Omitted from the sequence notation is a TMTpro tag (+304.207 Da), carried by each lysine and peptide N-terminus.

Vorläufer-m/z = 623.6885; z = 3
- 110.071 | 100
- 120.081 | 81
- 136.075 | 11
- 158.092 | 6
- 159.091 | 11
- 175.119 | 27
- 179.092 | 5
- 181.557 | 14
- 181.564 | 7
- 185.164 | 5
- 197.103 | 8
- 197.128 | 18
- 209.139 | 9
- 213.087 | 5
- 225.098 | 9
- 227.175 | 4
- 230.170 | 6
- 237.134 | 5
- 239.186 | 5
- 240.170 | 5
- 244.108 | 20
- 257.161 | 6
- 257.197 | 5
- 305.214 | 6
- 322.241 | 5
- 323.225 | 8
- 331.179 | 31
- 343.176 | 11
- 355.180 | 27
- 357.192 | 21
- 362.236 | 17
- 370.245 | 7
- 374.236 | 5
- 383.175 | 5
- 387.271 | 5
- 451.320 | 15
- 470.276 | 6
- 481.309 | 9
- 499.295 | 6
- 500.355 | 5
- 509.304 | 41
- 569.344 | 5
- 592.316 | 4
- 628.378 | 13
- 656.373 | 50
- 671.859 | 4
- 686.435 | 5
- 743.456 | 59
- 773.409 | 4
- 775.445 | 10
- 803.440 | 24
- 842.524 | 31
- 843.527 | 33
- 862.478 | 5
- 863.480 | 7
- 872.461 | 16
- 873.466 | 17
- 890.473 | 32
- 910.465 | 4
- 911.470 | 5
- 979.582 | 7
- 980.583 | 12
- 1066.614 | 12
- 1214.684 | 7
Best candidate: GFFFSHVGWLLVR (prob. 99%)
Molecular formula: C87[13C]7H134N20[15N]2O18 | Calculated monoisotopic mass: 1868.0422 Da | Share of listed intensity explained: 76% | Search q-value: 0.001 | From protein: Stearoyl-CoA desaturase (SCD, O00767) | Precursor neutral mass: 1868.044 Da | Stretches of unproven order: L11-V12
Annotation: {"imm. H": 110.07, "imm. F": 120.08, "y1-NH3": 158.09, "imm. W": 159.09, "y1": 175.12, "int SH-CO": 197.10, "int HV-CO": 209.14, "int SH": 225.10, "int LL": 227.18, "int HV": 237.13, "int GW": 244.11, "y2-NH3": 257.16, "whole tag": 305.21, "int VGW": 343.18, "int GWL": 357.19, "b1": 362.24, "y3-NH3": 370.25, "y3": 387.27, "int GWLL": 470.28, "a2": 481.31, "y4": 500.36, "b2": 509.30, "b8++": 592.32, "a3": 628.38, "b3": 656.37, "y5": 686.44, "y6": 743.46, "a4": 775.45, "b4": 803.44, "y7": 842.52, "y7 isotope": 843.53, "a5": 862.48, "b5-H2O": 872.46, "b5-H2O isotope": 873.47, "b5": 890.47, "y8": 979.58, "y9": 1066.61}

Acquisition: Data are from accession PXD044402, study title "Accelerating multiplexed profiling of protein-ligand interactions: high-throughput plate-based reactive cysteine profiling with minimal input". The sample was obtained from Homo sapiens. The sample: strain: HEK293T; material: cell lysate; extract: DBIA-labelled cysteine peptides, streptavidin enrichment. The proteins had been digested by trypsin. Spectra from Orbitrap Eclipse, fragmentation method HCD.